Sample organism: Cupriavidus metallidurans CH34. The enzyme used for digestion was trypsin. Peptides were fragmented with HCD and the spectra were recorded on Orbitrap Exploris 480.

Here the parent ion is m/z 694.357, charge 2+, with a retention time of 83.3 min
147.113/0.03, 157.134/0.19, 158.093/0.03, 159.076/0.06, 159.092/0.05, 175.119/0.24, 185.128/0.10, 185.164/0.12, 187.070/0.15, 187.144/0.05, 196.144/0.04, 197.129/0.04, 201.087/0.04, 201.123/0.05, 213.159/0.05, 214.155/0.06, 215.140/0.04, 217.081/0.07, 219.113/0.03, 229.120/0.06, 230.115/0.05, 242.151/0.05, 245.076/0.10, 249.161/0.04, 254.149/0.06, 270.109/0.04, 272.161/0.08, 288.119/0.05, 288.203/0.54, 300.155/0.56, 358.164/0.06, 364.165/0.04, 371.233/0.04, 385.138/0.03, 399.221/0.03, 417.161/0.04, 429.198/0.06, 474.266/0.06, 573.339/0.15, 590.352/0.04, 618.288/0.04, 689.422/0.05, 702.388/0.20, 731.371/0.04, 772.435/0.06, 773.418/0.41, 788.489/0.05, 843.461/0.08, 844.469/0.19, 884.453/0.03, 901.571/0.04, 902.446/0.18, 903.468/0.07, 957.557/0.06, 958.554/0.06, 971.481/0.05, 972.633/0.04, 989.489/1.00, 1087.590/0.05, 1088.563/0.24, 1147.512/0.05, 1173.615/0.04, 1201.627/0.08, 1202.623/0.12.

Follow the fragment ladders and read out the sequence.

Taking the precursor at m/z 694.357 with its charge of 2+, we get a neutral mass of 1386.699 Da.

Start at 19.018 (water plus a proton) and follow the y series from the C-terminus:
y1 175.119: +156.101 = R
y2 288.203: +113.084 = L/I
y 474.266: +186.063 = a mass that would fit W, or A + D, or E + G
y 573.339: +99.073 = V
y 702.388: +129.049 = E
y 773.418: +71.030 = A
y 902.446: +129.028 = E
y 989.489: +87.043 = S
y 1088.563: +99.074 = V
y 1201.627: +113.064 = L/I
Final y -> MH+: 186.08 = a mass that would fit W, or A + D, or E + G

b series | from N-terminus | start H+ (1.007):
b 187.070: +186.063 = a mass that would fit W, or A + D, or E + G
b 300.155: +113.085 = L/I
b 399.221: +99.066 = V

Sequence with mass gaps: [186.063]LVSEAEV[186.063]LR. L stands for leucine or isoleucine, which have the same mass.

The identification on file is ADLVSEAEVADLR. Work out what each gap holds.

Gap 186.063 -> AD (186.064)
Gap 186.063 -> AD (186.064)
Whole peptide: calculated 1386.699 Da, measured 1386.699.

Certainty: 99%
Peak assignments:
158.09	y1-NH3
159.08	a2
175.12	y1
185.16	int LV-CO
187.07	b2
201.09	int EA
201.12	int DL-CO
213.16	int LV
217.08	int SE
229.12	int DL
272.16	a3
288.20	y2
300.16	b3
399.22	b4
417.16	int SEAE
429.20	int EAEV
474.27	y4
573.34	y5
702.39	y6
773.42	y7
884.45	y8-H2O
902.45	y8
971.48	y9-H2O
989.49	y9
1088.56	y10
1201.63	y11
Likely co-fragmented peptide: GETQALVVATLGTK (2+), giving y1 147.11, b3 288.12, y6 590.35, y7 689.42, y8 788.49, y9 901.57